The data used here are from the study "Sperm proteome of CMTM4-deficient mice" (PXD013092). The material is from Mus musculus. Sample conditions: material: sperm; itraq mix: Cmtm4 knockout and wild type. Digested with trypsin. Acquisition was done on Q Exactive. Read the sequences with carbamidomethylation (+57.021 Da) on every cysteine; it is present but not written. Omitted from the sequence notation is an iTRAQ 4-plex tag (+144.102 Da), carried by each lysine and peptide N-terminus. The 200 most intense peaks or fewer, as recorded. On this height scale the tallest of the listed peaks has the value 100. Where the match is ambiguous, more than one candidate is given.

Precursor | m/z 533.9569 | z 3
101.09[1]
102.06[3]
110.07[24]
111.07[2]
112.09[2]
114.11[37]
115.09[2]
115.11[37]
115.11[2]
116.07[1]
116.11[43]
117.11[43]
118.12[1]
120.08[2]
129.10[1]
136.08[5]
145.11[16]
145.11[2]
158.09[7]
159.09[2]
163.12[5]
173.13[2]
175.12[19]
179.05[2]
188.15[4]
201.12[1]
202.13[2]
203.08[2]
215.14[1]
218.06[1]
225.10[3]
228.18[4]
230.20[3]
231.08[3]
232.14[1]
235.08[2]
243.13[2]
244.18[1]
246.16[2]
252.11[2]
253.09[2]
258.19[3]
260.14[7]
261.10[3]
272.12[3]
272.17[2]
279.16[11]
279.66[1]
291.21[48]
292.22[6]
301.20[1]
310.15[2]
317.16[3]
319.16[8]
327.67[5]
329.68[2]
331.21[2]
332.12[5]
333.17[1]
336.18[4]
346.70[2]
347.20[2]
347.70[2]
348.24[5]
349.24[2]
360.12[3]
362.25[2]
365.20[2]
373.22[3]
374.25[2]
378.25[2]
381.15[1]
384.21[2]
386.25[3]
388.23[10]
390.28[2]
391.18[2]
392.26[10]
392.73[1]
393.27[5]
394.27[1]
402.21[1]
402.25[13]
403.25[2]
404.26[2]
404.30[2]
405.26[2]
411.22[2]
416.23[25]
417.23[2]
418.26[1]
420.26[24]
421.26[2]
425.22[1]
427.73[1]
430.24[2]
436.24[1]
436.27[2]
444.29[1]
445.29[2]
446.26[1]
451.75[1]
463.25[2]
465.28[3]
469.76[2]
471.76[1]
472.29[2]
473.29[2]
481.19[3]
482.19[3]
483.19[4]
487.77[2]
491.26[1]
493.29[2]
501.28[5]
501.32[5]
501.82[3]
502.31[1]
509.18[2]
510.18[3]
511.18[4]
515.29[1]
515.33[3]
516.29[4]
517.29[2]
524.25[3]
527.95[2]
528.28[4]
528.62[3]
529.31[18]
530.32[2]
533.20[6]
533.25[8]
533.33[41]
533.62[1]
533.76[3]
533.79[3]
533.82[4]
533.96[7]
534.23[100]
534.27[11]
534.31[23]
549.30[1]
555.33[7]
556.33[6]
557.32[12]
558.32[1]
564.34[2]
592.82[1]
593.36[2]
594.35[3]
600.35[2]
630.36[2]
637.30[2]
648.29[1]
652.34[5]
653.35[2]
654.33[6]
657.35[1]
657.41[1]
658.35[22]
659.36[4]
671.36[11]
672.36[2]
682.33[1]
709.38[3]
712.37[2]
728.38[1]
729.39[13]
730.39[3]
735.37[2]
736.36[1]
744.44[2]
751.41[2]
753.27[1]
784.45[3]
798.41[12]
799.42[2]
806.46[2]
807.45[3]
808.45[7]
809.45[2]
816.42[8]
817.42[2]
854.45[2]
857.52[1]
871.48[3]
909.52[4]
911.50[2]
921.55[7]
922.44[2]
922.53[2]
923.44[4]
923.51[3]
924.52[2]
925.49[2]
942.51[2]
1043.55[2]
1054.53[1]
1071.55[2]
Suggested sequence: DGVIEASINHEK, probability 99%
Modifications: only the fixed ones | Error: -1.2 ppm | Bonds covered: 11 of 11 | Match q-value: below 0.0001 | Species: Mus musculus | Precursor neutral mass: 1598.849 Da
What each peak is:
ion	m/z
y1	291.21
y2	420.26
y3	557.32
y3^2	279.16
y4	671.36
y4^2	336.18
y5	784.45
y5^2	392.73
y6	871.48
y6^2	436.24
y7	942.51
y7^2	471.76
y8	1071.55
y9^2	592.82
b1	260.14
b2	317.16
b3	416.23
b4	529.31
b5	658.35
b6	729.39
b7	816.42
b9	1043.55
y2-H2O	402.25
y4-H2O	653.35
y4-NH3	654.33
y4-NH3^2	327.67
y5-NH3^2	384.21
y6-NH3	854.45
y6-NH3^2	427.73
y7-NH3	925.49
y7-NH3^2	463.25
y8-NH3	1054.53
b7-H2O	798.41
b8-H2O	911.50
a1	232.14
a3	388.23
a4	501.32
a5	630.36
p-H2O^3	527.95
p-NH3^3	528.28
p^3	533.96
internal SI-CO	173.13
internal SI	201.12
internal IE-CO	215.14
internal IE	243.13
internal NH	252.11
internal NHE	381.15
imm E	102.06
imm H	110.07
whole tag	145.11
reporter ion	114.11
reporter ion	115.11
reporter ion	115.11
reporter ion	116.11
reporter ion	117.11
imm H isotope	111.07
reporter ion isotope	118.12
y3^2 isotope	279.66
y1 isotope	292.22
y2-H2O isotope	403.25
b3 isotope	417.23
y2 isotope	421.26
p-NH3^3 isotope	528.62
b4 isotope	530.32
y3 isotope	558.32
b5 isotope	659.36
y4 isotope	672.36
b6 isotope	730.39
b7-H2O isotope	799.42
b7 isotope	817.42